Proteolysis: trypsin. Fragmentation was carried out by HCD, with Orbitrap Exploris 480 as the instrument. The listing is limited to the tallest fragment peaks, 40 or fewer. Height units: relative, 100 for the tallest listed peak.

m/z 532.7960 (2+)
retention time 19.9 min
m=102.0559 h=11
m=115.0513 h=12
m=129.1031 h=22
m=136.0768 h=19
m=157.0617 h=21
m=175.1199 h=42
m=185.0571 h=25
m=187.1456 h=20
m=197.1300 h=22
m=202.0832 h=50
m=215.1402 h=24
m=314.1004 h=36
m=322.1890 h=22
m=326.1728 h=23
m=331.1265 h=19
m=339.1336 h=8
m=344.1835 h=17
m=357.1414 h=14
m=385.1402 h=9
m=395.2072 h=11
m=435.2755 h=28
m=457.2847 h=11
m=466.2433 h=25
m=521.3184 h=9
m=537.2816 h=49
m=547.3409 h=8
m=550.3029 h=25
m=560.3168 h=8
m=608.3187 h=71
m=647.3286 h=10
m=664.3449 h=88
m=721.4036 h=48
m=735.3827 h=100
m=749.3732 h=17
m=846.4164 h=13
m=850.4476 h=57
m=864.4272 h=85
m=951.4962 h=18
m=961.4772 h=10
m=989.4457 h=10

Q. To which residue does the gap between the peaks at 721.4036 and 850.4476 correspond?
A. A difference of 129.0440 is observed; it matches glutamate (E), residue mass 129.0426.

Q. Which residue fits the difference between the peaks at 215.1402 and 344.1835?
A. The gap equals 129.0433 and corresponds to glutamate (E), which has a residue mass of 129.0426.

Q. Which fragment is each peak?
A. y1 (175.1199), y3 (395.2072), y4 (466.2433), y5 (537.2816), y6 (608.3187), y7 (721.4036), y8 (850.4476), y9 (951.4962), b2 (215.1402), b3 (344.1835), b2-H2O (197.1300), b3-H2O (326.1728), a2 (187.1456), imm E (102.0559), imm Y (136.0768)

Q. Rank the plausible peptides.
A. LTELAAAYGR
P(correct): 99%
Alternatives: none

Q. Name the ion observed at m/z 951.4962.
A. For m/z 951.4962, the assignment is y9: the last 9 residues (TELAAAYGR), charge 1+.